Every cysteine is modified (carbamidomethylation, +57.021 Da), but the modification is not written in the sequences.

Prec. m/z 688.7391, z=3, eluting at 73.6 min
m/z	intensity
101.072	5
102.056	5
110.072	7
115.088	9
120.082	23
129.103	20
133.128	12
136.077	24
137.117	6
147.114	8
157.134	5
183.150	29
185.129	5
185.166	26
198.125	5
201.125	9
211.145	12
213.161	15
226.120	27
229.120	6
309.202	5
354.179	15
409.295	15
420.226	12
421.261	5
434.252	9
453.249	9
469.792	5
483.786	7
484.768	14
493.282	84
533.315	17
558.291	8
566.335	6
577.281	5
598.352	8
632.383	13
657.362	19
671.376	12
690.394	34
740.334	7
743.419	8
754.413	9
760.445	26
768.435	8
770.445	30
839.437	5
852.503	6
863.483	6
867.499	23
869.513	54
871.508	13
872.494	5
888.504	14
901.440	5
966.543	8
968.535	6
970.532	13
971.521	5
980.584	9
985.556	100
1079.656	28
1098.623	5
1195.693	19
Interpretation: LVSNKEVVPLPQQVLCLK [secure]
Modifications: only the fixed ones
Cleavages seen: 12 of 17
Precursor neutral mass: 2063.195 Da
Assigned peaks: y8 = 985.556, y8++ = 493.282, b8 = 869.513, b7 = 770.445, internal PL-CO = 183.150, b10 = 1079.656, internal PQ = 226.120, a2 = 185.166, y6 = 760.445, y1-H2O = 129.103, y10 = 1195.693, y4 = 533.315, internal PQQ = 354.179, b2 = 213.161, y7 = 888.504, y8-NH3++ = 484.768, y5 = 632.383, y3 = 420.226, internal PL = 211.145, b6 = 671.376, internal PQQV = 453.249, internal EV-CO = 201.125, y1 = 147.114, y10++ = 598.352, y6-NH3 = 743.419, b9++ = 483.786, internal PQQVL = 566.335, y8-NH3 = 968.535, internal EV = 229.120, Imm-Q = 101.072, Imm-E = 102.056, internal PQ-CO = 198.125

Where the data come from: Taxonomy: Homo sapiens. The sample: extract: whole proteome; method: triplex SILAC (light/medium/heavy), basic reversed-phase fractionation, Q Exactive; silac mix: light DMSO, medium lenalidomide 1 uM, heavy lenalidomide 10 uM; fraction: 22. Cleavage enzyme: trypsin. Which fragmentation method? HCD.